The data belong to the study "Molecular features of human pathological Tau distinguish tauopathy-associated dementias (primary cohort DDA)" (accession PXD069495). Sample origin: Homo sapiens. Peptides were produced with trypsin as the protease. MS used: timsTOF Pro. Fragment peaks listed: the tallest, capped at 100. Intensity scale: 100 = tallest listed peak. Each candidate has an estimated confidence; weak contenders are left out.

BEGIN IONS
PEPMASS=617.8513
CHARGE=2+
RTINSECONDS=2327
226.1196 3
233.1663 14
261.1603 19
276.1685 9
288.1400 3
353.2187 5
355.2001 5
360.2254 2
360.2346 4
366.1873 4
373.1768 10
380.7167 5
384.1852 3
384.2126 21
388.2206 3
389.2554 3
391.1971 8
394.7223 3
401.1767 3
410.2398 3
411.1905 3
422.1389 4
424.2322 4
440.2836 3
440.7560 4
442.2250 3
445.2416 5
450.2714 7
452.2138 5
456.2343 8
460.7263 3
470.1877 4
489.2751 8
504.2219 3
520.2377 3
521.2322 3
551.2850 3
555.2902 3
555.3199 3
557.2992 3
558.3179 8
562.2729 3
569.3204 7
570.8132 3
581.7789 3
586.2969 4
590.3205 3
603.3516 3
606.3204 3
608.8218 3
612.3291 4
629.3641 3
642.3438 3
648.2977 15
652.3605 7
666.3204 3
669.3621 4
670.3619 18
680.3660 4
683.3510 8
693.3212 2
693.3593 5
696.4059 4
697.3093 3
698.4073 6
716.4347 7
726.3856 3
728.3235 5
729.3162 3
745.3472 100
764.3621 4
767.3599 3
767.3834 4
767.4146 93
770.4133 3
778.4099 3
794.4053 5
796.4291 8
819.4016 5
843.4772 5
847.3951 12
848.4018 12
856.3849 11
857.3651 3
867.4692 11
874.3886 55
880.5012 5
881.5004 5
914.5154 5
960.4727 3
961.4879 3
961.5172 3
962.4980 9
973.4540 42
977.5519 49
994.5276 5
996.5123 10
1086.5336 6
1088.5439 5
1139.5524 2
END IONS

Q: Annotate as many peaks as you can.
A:
  456.2343 y4
  569.3204 y5
  670.3619 y6
  767.4146 y7
  384.2126 y7 2+
  880.5012 y8
  440.7560 y8 2+
  977.5519 y9
  489.2751 y9 2+
  355.2001 b4
  652.3605 y6-H2O
  450.2714 b5-H2O
  881.5004 y8 M+1

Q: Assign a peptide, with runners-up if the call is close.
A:
1. GTVPLPTISGHR | high
Likely interfering peptide: FLVEPQEDTR, charge 2, m/z 617.31; its peaks: b2 261.1603, y2 276.1685, y3 391.1971, y4 520.2377, y5 648.2977, y6 745.3472, y7 874.3886, y8 973.4540